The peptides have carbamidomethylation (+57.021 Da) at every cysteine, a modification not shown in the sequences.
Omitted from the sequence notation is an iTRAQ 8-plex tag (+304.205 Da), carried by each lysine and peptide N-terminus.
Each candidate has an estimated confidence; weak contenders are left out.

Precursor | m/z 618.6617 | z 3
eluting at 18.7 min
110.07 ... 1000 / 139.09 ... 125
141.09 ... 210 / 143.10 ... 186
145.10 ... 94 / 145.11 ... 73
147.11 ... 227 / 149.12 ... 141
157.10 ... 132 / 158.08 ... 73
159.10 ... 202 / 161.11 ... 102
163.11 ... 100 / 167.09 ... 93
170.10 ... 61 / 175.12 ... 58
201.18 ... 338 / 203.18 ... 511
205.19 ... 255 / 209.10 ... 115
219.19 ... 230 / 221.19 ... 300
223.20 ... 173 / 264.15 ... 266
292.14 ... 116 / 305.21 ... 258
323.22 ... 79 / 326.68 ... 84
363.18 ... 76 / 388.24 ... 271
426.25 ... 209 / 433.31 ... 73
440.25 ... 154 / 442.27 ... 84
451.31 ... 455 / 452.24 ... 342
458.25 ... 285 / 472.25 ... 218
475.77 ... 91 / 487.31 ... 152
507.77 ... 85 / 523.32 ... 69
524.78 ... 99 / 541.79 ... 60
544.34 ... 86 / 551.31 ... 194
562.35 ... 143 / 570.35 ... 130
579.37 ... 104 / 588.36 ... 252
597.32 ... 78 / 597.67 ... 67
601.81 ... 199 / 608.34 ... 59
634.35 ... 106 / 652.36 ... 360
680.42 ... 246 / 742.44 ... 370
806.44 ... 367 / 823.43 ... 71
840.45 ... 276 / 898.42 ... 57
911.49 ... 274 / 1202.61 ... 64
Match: M(ox)VTPGHACTQK (high, 99%)
Theoretical neutral mass: 1852.9749 Da
Precursor error: -6.3 ppm
Intensity explained: 48%
Bonds covered: 9 of 10
Specificity: one end was not made by the enzyme
Identified fragments:
mz,ion
110.07,immonium H
451.31,y1
742.44,b5-64
806.44,b5
652.36,b3
452.24,b1
840.45,y4
911.49,y5
588.36,b3-64
680.42,y3
472.25,b6(2+)
601.81,y8(2+)
551.31,b2
487.31,b2-64
562.35,y2-17
292.14,int(PGH)
634.35,b3-18
579.37,y2
524.78,y6(2+)
507.77,b7(2+)
363.18,int(PGHA)
433.31,y1-18
823.43,y4-17
523.32,a2
1202.61,y8

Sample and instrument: Taxonomy: Sus scrofa domesticus. The proteins were cleaved with trypsin. MS instrument: Orbitrap Fusion | fragmentation: HCD.